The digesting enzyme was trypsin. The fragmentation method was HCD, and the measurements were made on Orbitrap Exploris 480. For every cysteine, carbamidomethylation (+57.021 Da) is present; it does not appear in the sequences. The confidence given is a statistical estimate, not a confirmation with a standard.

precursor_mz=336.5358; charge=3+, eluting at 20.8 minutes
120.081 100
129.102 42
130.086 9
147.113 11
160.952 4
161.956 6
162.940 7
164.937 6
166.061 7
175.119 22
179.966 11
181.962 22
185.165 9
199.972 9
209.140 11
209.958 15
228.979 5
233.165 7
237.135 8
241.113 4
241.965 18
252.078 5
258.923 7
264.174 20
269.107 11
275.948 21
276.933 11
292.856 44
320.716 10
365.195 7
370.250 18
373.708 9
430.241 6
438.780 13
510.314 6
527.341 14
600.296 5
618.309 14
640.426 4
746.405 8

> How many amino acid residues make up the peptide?
Length: 8 residues.

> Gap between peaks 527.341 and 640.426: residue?
The peaks are 113.085 apart, matching leucine or isoleucine (L/I) with residue mass 113.084.

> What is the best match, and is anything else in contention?
MHVIPVRR
Assignment confidence: 99%

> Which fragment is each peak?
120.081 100 unknown
129.102 42 unknown
130.086 9 unknown
147.113 11 unknown
160.952 4 unknown
161.956 6 unknown
162.940 7 unknown
164.937 6 unknown
166.061 7 unknown
175.119 22 y1
179.966 11 unknown
181.962 22 unknown
185.165 9 unknown
199.972 9 unknown
209.140 11 unknown
209.958 15 unknown
228.979 5 unknown
233.165 7 unknown
237.135 8 unknown
241.113 4 a2
241.965 18 unknown
252.078 5 unknown
258.923 7 unknown
264.174 20 y4++
269.107 11 b2
275.948 21 unknown
276.933 11 unknown
292.856 44 y7+++
320.716 10 y5++
365.195 7 unknown
370.250 18 y6++
373.708 9 unknown
430.241 6 unknown
438.780 13 y7++
510.314 6 y4-NH3
527.341 14 y4
600.296 5 unknown
618.309 14 unknown
640.426 4 y5
746.405 8 unknown